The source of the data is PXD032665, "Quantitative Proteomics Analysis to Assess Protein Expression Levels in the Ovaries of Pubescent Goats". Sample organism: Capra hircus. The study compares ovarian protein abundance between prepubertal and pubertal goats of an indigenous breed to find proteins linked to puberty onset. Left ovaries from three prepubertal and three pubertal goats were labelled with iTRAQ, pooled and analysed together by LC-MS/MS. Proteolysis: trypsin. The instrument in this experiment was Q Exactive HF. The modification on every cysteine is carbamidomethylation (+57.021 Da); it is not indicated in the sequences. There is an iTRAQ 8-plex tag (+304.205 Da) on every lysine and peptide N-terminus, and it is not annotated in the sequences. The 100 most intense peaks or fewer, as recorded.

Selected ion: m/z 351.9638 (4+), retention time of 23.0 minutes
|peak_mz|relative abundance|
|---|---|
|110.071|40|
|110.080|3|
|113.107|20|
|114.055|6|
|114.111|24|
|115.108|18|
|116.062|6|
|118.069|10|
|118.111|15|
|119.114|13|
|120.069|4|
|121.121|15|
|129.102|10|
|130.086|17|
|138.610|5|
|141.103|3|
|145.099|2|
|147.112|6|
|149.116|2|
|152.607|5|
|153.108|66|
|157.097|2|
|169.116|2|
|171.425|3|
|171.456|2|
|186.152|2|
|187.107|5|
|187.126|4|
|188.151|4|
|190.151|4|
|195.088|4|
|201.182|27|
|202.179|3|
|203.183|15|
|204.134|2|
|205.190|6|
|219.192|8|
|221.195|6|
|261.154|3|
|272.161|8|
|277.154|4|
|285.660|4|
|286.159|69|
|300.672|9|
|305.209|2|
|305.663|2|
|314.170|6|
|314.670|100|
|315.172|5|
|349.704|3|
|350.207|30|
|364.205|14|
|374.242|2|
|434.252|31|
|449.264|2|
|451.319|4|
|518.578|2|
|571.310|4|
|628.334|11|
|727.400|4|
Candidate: EHGVLGGK 0.95
PTMs: only the fixed ones
Formula: C48[13C]14H105N17[15N]2O17
Explained intensity: 58%
Cleavages seen: 6 of 7
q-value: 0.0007
Precursor neutral mass: 1403.826 Da
Stretches of unproven order: L5-G6
What each peak is: 451.319 (y1) | 434.252 (b1) | 571.310 (b2) | 286.159 (b2++) | 628.334 (b3) | 314.670 (b3++) | 727.400 (b4) | 364.205 (b4++) | 449.264 (b6++) | 277.154 (b2-H2O++) | 305.663 (b3-H2O++) | 129.102 (GV-CO internal) | 157.097 (GV internal) | 195.088 (HG internal) | 110.071 (immonium H) | 305.209 (cleaved tag) | 113.107 (tag reporter) | 114.111 (tag reporter) | 115.108 (tag reporter) | 118.111 (tag reporter) | 119.114 (tag reporter) | 121.121 (tag reporter) | 315.172 (b3++ isotope)